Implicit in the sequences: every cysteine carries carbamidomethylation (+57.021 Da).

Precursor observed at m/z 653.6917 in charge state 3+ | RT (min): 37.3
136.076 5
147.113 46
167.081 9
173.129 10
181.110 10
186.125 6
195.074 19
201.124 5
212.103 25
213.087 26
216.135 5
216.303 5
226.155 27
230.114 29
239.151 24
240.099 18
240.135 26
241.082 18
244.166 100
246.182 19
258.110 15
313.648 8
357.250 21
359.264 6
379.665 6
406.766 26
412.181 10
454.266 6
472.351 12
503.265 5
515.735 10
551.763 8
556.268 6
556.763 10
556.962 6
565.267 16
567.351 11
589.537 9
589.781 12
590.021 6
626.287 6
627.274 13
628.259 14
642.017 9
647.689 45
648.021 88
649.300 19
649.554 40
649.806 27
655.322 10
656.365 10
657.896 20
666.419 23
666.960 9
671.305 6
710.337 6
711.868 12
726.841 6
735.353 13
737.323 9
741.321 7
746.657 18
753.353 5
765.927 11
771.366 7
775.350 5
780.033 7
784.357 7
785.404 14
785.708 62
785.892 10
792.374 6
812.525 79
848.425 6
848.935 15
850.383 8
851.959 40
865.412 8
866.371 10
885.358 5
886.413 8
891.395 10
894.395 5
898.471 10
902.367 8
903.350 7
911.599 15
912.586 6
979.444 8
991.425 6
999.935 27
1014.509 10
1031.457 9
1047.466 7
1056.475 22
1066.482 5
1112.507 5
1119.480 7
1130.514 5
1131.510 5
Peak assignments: y1 (147.113); y2 (246.182); y3 (359.264); y4 (472.351); y7 (812.525); y7++ (406.766); y8 (911.599); y12++ (657.896); y14++ (765.927); y16++ (851.959); b2-H2O (239.151); b2-NH3 (240.135); b4-NH3 (412.181); b6-H2O (627.274); b6-NH3 (628.259); b7-H2O++ (379.665); b9-H2O (902.367); b9-NH3 (903.350); b10-NH3 (1031.457); b10-H2O++ (515.735); b11-NH3 (1130.514); b11-H2O++ (565.267); b14-H2O++ (735.353); b16-NH3++ (848.935); b17-NH3++ (898.471); precursor-H2O+++ (647.689); precursor-NH3+++ (648.021); internal PKDI (454.266); internal PKDIL (567.351); internal PKDILV (666.419); b11-NH3 isotope (1131.510)
Candidate: QKGDTDMGSKVPKDILVK
Estimated probability: 0.99
Chemical formula: C84H147N23O28S
Monoisotopic mass: 1958.0507 Da
Precursor mass error: +1.3 ppm
Matched intensity: 41%
Bond coverage: 9 of 17
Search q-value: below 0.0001
Protein: Manganese stabilising protein (PsbO, D8LG03)
Measured neutral mass: 1958.053 Da
Order not shown by the fragments: Q1-K2, G3-D4, T5-D6, M7-K10, P12-D14

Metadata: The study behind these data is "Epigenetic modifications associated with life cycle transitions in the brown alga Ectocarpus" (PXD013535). Sampled organism(s): Ectocarpus siliculosus. Conditions of this sample: strain: Ec32; material: histones from isolated nuclei; extract: acid-extracted histones, SDS-PAGE gel band, protease digest. The enzyme used for digestion was trypsin. These are HCD spectra acquired on Q Exactive HF-X.